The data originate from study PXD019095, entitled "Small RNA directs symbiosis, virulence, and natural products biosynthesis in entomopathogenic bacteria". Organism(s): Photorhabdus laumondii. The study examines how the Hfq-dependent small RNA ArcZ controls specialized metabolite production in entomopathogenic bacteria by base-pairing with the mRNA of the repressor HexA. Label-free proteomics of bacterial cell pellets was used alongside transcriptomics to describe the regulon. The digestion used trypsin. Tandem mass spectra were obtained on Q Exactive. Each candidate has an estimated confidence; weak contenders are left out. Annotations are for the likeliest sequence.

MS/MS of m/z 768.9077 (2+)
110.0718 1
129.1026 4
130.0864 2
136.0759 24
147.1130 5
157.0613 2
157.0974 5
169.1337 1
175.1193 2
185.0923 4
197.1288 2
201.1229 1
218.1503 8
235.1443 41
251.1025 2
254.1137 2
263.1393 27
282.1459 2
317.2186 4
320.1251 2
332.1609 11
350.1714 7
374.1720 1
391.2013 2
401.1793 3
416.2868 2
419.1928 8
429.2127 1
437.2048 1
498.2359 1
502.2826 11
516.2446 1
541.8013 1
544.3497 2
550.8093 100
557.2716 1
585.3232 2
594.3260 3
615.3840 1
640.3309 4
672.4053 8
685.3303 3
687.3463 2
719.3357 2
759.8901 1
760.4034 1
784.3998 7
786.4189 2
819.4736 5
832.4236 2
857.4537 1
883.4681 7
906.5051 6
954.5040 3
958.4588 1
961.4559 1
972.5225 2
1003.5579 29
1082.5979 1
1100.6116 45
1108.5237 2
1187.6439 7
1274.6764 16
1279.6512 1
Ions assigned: 147.11 y1+, 218.15 y2+, 317.22 y3+, 416.29 y4+, 544.35 y5+, 615.38 y6+, 672.41 y7+, 819.47 y8+, 906.51 y9+, 1003.56 y10+, 502.28 y10++, 1100.61 y11+, 550.81 y11++, 1187.64 y12+, 594.33 y12++, 1274.68 y13+, 263.14 b2+, 350.17 b3+, 437.20 b4+, 129.10 y1-H2O+, 130.09 y1-NH3+, 201.12 y2-NH3+, 1082.60 y11-H2O+, 541.80 y11-H2O++, 585.32 y12-H2O++, 332.16 b3-H2O+, 419.19 b4-H2O+, 516.24 b5-H2O+, 235.14 a2+, 157.10 int(SP-CO), 185.09 int(SP), 251.10 int(YS), 282.15 int(SPP), 429.21 int(PPSF), 557.27 int(PPSFGA), 136.08 imm Y
Rank 1: VYSSPPSFGAQVVAK
Probability correct: 99%
Modified residues: none
Molecular formula: C71H109N17O21
Precursor mass error: +1.6 ppm
Explained intensity: 87%
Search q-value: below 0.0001
Protein: Aminotransferase (GPY51_22865, A0A6L9JV36)
Protein positions: 283-297
Taxon: Photorhabdus laumondii
Apparently also in the isolation window: VEQAFELADASAER, charge 2, m/z 768.37; its peaks: 175.12 y1+, 719.34 y7+, 832.42 y8+, 961.46 y9+, 1108.52 y10+